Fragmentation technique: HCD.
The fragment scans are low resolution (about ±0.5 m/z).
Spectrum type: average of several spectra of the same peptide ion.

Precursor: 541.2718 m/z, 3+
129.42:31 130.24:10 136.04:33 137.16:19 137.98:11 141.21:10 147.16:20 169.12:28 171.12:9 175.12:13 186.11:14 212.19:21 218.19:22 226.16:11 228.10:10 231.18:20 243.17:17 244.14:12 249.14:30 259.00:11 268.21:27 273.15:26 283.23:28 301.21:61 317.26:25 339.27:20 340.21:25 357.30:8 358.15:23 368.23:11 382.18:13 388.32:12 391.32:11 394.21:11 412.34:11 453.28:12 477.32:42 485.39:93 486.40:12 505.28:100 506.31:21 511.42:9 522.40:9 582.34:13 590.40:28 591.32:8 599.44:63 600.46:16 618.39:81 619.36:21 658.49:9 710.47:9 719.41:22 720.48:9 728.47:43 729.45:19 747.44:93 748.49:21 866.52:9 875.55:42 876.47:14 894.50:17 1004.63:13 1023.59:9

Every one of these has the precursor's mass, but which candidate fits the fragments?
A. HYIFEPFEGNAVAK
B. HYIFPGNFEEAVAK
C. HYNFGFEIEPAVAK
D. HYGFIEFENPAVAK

HYGFIEFENPAVAK, listed as D.

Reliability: 0.99
Peak identities: b4 = 505.28; b6 = 747.44; y5 = 485.39; b5 = 618.39; y6 = 599.44; b2 = 301.21; y7 = 728.47; y8 = 875.55; a4 = 477.32; imm. Y = 136.04; a5 = 590.40; b2-18 = 283.23; a2 = 273.15; y3 = 317.26; b3-18 = 340.21; b3 = 358.15; a6 = 719.41; y2 = 218.19; b4 iso1 = 506.31; b6 iso1 = 748.49; b5 iso1 = 619.36; y1 = 147.16; b7 = 894.50; y6 iso1 = 600.46; y8 iso1 = 876.47; y9 = 1004.63; y5 iso1 = 486.40; y4 = 388.32; b8 = 1023.59